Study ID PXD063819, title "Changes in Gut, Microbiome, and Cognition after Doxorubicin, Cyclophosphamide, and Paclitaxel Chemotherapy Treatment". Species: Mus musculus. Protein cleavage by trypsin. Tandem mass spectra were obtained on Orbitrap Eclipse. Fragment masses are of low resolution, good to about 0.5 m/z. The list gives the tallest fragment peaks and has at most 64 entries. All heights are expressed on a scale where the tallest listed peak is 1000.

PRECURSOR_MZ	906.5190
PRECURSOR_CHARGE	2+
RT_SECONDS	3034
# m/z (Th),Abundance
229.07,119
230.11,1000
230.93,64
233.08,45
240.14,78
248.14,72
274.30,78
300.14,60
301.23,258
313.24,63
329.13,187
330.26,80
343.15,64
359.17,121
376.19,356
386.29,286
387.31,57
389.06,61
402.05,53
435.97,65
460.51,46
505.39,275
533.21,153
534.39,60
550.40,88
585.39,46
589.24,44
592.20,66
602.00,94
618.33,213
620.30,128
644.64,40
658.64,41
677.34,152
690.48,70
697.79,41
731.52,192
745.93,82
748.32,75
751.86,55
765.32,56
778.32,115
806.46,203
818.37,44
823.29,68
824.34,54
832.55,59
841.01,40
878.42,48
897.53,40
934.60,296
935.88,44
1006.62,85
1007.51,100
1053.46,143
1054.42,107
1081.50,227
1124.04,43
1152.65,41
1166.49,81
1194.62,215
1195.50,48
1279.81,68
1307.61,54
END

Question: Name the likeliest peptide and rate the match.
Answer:
1. [TMT6plex]-VGFSGEQFILEK[TMT6plex] 0.99

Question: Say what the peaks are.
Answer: a1 at 301.23 | b1 at 329.13 | y1-NH3 at 359.17 | y1 at 376.19 | b2 at 386.29 | b2 isotope at 387.31 | y2 or a3 at 505.39 | b3 at 533.21 | b3 isotope at 534.39 | a4 at 592.20 | y3 at 618.33 | b4 at 620.30 | b5 at 677.34 | y4 at 731.52 | a6 at 778.32 | b6 at 806.46 | y5 at 878.42 | p-H2O²⁺ at 897.53 | b7 at 934.60 | y6 at 1006.62 | a8 at 1053.46 | b8 at 1081.50 | b9 at 1194.62 | b9 isotope at 1195.50 | b10 at 1307.61